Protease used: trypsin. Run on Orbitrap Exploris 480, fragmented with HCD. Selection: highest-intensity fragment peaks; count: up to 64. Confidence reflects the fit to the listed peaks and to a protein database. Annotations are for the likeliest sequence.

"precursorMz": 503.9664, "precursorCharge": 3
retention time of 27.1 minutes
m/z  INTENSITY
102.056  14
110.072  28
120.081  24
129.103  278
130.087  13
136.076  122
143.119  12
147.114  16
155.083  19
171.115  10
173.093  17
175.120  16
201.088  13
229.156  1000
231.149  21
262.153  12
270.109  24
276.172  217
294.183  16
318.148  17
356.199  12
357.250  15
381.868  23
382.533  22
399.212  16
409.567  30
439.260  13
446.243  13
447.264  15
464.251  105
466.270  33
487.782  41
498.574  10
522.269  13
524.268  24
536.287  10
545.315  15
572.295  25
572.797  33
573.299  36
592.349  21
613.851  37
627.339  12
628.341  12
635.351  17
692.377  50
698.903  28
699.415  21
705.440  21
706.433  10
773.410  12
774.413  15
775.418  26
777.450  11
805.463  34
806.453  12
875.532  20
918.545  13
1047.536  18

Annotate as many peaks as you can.
147.11 is y1 +K | 464.25 is y4 +PGY | 592.35 is y5 +K | 705.44 is y6 +L | 875.53 is y8 +GL | 545.32 is y10++ +DV | 613.85 is y11++ +H | 409.57 is y11+++ | 447.26 is y12+++ +L | 698.90 is y13++ +G | 466.27 is y13+++ | 171.12 is b2 +LG | 536.29 is b5 +LHD | 635.35 is b6 +V | 692.38 is b7 +G | 805.46 is b8 +L | 918.55 is b9 +L | 129.10 is y1-H2O | 130.09 is y1-NH3 | 446.24 is y4-H2O | 143.12 is a2 | 318.15 is int(PGY) | 110.07 is imm(H) | 136.08 is imm(Y)

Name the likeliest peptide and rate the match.
* LGLHDVGLLKPGYK [99%]